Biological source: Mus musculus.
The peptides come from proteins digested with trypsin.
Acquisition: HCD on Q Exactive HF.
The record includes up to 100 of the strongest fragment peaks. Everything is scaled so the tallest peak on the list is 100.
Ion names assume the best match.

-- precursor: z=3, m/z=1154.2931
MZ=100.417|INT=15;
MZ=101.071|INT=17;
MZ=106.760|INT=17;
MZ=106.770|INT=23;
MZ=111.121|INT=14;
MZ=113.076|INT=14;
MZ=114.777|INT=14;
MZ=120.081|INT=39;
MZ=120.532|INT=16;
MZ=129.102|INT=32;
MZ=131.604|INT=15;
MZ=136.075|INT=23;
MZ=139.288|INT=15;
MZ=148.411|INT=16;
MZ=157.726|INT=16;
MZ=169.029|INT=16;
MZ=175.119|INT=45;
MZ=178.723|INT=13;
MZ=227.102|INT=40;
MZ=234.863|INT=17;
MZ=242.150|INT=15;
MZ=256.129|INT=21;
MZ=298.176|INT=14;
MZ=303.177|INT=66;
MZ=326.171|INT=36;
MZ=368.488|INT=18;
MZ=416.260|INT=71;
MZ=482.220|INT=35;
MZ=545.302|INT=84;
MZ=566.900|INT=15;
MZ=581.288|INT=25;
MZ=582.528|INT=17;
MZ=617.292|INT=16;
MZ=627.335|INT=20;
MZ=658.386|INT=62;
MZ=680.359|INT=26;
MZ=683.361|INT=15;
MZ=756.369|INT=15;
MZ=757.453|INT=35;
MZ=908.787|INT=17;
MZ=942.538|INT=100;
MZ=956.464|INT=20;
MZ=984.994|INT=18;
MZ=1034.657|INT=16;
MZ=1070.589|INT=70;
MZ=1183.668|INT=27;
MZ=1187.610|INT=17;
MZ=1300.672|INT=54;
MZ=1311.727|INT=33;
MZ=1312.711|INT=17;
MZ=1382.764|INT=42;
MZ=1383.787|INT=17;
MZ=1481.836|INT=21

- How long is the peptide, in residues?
  31 amino acid residues.

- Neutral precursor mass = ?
  M = (m/z − 1.00728) × 3 = 3459.857 Da.

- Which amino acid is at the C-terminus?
  Arginine, written R.

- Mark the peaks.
    175.119 y1 +R
  303.177 y2 +Q
  416.260 y3 +L
  545.302 y4 +E
  658.386 y5 +L
  757.453 y6 +V
  942.538 y8 +GQ
  1070.589 y9 +Q
  1183.668 y10 +L
  1311.727 y11 +Q
  1382.764 y12 +A
  1481.836 y13 +V
  683.361 b6
  1300.672 b11
  227.102 internal PE
  242.150 internal QL
  256.129 internal PAS
  326.171 internal PEV
  482.220 internal PASPE
  581.288 internal PASPEV
  101.071 immonium Q
  136.075 immonium Y

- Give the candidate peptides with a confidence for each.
  TPELLENLYNLPASPEVVVAQLQGQVLELQR
Probability correct: 0.99
Alternatives: nothing close

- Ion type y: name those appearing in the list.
  y1, y2, y3, y4, y5, y6, y8, y9, y10, y11, y12 and y13.

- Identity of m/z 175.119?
  The peak at m/z 175.119 belongs to y1, i.e. the last residue (R), charge 1+.

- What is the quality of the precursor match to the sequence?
  From the calculated m/z, 1154.2944, an error of -1.1 ppm follows.